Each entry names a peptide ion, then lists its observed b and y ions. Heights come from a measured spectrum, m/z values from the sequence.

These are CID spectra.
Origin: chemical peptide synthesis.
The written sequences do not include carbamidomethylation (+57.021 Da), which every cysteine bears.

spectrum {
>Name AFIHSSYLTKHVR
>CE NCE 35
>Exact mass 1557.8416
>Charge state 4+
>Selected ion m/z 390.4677
Peak m/z;Rel. Int. (%);ion
137.597;1;y2 2+
175.119;1;y1
180.452;1;y4 3+
206.127;2;y3 2+
214.134;1;y5 3+
219.113;7;b2
235.132;1;b4 2+
270.174;1;y4 2+
274.187;1;y2
278.648;1;b5 2+
306.184;1;y7 3+
320.698;1;y5 2+
322.164;1;b6 2+
332.197;1;b3
335.194;1;y8 3+
377.240;2;y6 2+
383.541;1;b10 3+
403.695;1;b7 2+
409.891;6;y10 3+
411.246;2;y3
429.228;1;b11 3+
447.586;100;y11 3+
458.772;1;y7 2+
460.237;1;b8 2+
462.251;1;b12 3+
469.256;1;b4
496.609;31;y12 3+
502.288;1;y8 2+
539.341;1;y4
545.804;8;y9 2+
556.288;1;b5
574.809;1;b10 2+
614.333;2;y10 2+
640.389;1;y5
643.320;1;b6
643.338;1;b11 2+
744.410;1;y12 2+
753.473;1;y6
806.383;1;b7
916.536;1;y7
919.467;1;b8
1003.568;1;y8
1020.515;1;b9
}

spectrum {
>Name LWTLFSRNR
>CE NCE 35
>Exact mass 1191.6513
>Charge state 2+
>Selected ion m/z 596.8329
Peak m/z;Rel. Int. (%);ion
175.119;21;y1
289.162;20;y2
300.171;74;b2
340.185;11;y5 2+
396.727;57;y6 2+
401.218;64;b3
445.263;15;y3
447.251;76;y7 2+
509.777;13;b8 2+
514.302;29;b4
532.295;85;y4
540.291;100;y8 2+
661.371;17;b5
679.363;56;y5
748.403;9;b6
792.448;30;y6
893.495;44;y7
904.504;39;b7
1018.547;73;b8
1079.574;1;y8
}

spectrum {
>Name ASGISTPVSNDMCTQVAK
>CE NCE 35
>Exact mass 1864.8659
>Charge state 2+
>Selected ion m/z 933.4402
Peak m/z;Rel. Int. (%);ion
317.218;1;y3
329.182;3;b4
416.214;1;b5
445.277;1;y4
517.262;5;b6
546.325;3;y5
577.252;1;y10 2+
614.314;1;b7
626.787;1;y11 2+
675.313;15;y12 2+
706.355;6;y6
713.383;3;b8
725.837;10;y13 2+
769.353;5;y14 2+
800.415;1;b9
825.895;2;y15 2+
837.396;6;y7
854.406;7;y16 2+
897.922;2;y17 2+
914.458;2;b10
952.423;6;y8
1029.485;3;b11
1066.466;9;y9
1153.498;29;y10
1160.525;1;b12
1252.566;2;y11
1320.556;2;b13
1349.619;100;y12
1421.604;1;b14
1450.667;11;y13
1537.698;13;y14
1549.662;2;b15
1648.731;4;b16
1650.783;1;y15
1707.804;1;y16
1719.768;2;b17
}

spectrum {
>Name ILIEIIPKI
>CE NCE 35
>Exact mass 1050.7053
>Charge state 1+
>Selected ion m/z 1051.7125
Peak m/z;Rel. Int. (%);ion
340.259;5;b3
357.250;9;y3
469.302;68;b4
470.334;11;y4
582.386;100;b5
583.418;7;y5
695.470;38;b6
712.460;2;y6
792.523;4;b7
825.544;4;y7
920.618;9;b8
938.628;7;y8
}